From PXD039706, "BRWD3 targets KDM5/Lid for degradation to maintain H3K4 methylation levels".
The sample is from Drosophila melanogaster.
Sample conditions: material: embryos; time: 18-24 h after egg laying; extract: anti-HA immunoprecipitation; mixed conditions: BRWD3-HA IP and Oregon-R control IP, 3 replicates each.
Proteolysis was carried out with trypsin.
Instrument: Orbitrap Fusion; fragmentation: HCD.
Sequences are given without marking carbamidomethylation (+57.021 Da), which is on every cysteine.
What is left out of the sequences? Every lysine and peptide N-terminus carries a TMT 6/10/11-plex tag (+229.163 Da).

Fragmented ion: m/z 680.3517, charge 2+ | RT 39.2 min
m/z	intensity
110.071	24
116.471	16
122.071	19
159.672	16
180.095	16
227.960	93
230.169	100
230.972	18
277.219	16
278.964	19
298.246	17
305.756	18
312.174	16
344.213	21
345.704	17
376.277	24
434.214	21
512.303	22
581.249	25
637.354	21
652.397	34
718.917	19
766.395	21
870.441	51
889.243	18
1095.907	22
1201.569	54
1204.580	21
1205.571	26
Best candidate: NSYECTK (prob. 0.90)
PTMs: only the fixed ones | Chemical formula: C52[13C]8H96N12[15N]2O19S | Calculated mass: 1358.6906 Da | Precursor mass error: -1.3 ppm | Matched intensity: 23% | Residues whose order the peaks leave open: S2-Y3, C5-T6
Interpreted peaks: 230.17: cleaved tag, 376.28: y1, 766.40: y4, 344.21: b1, 637.35: y3